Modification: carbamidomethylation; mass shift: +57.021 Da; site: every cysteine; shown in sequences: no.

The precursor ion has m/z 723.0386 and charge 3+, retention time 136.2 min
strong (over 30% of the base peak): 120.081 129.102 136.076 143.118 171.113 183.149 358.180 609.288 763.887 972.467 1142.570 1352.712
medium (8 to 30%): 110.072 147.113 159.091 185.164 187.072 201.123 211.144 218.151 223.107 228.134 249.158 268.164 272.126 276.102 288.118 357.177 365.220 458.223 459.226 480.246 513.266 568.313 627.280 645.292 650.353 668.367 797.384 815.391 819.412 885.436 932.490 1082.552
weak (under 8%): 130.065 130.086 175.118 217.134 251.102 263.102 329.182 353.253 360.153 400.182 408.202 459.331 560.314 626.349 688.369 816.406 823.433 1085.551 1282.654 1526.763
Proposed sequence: GIGETPIM[Oxidation]PLGISYIEDFAK (very strong)
Formula: C99H155N21O31S | Calculated monoisotopic mass: 2166.0919 Da | Matched intensity: 76% | Backbone bonds with an ion: 15 of 19 | Precursor neutral mass: 2166.094 Da | Residues whose order the peaks leave open: G1-I2, P6-I7, P9-L10, Y14-I15
Annotated peaks: 120.081 is immonium F; 129.102 is y(1)-H2O; 130.086 is y(1)-NH3; 136.076 is immonium Y; 143.118 is a(2); 147.113 is y(1); 171.113 is b(2); 183.149 is int(PI-CO); 187.072 is int(GE); 201.123 is y(2)-NH3; 211.144 is int(PI); 218.151 is y(2); 223.107 is int(SY-CO); 228.134 is b(3); 251.102 is int(SY); 263.102 is int(DF); 268.164 is int(PLG); 288.118 is int(GET); 329.182 is a(4); 357.177 is b(4); 358.180 is int(PIM[Oxidation]); 365.220 is y(3); 458.223 is b(5); 459.226 is int(TPIM[Oxidation]); 480.246 is y(4); 568.313 is int(PIM[Oxidation]PL); 609.288 is y(5); 650.353 is b(7)-H2O; 668.367 is b(7); 797.384 is b(8)-H2O; 815.391 is b(8); 885.436 is y(7); 972.467 is y(8); 1082.552 is b(11); 1085.551 is y(9); 1142.570 is y(10); 1282.654 is b(13); 1352.712 is y(12)

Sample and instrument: This sample is of Mus musculus origin. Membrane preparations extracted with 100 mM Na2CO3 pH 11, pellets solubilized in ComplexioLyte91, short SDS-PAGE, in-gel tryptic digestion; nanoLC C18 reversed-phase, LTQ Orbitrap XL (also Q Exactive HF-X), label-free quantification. Cleavage enzyme: trypsin.